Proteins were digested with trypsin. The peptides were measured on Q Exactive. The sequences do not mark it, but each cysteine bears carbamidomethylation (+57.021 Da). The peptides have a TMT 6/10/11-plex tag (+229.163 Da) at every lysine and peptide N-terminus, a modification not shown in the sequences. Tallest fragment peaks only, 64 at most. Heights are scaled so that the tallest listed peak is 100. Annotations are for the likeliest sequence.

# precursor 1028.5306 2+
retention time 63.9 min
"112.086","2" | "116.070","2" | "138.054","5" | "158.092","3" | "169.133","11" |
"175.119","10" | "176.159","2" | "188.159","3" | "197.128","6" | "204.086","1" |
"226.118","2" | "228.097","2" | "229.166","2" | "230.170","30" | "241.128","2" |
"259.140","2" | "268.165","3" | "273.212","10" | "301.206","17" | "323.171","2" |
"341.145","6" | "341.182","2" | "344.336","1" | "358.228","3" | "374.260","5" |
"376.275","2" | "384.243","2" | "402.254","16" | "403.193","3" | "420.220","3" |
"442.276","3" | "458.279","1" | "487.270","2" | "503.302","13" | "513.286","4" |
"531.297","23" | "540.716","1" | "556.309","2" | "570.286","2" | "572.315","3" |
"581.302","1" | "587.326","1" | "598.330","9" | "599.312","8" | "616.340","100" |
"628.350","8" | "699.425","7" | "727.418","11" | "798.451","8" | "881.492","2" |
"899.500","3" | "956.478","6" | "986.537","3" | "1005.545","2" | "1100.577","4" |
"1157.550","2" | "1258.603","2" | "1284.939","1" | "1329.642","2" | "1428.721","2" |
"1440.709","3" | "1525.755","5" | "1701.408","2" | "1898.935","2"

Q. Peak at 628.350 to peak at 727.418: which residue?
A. The step is 99.068; valine (V) has residue mass 99.068 and matches it.

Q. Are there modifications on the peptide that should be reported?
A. No modifications to list.

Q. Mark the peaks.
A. [(175.119, "y1"), (420.220, "y4"), (616.340, "y6"), (956.478, "y10"), (1157.550, "y12"), (1258.603, "y13"), (1329.642, "y14"), (1525.755, "y16"), (301.206, "b1"), (402.254, "b2"), (531.297, "b3"), (628.350, "b4"), (727.418, "b5"), (798.451, "b6"), (899.500, "b7"), (986.537, "b8"), (1100.577, "b9"), (1440.709, "b13"), (158.092, "y1-NH3"), (259.140, "y2-NH3"), (403.193, "y4-NH3"), (598.330, "y6-H2O"), (599.312, "y6-NH3"), (384.243, "b2-H2O"), (513.286, "b3-H2O"), (881.492, "b7-H2O"), (273.212, "a1"), (374.260, "a2"), (503.302, "a3"), (699.425, "a5"), (169.133, "internal PV-CO"), (197.128, "internal PV"), (226.118, "internal PAG"), (268.165, "internal PVA"), (341.145, "internal PAGD"), (341.182, "internal PVGS"), (570.286, "internal PVATSN"), (112.086, "imm. R-NH3"), (230.170, "whole tag")]

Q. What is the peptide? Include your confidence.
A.
1. ATEPVATSNPAGDPVGSTR: confident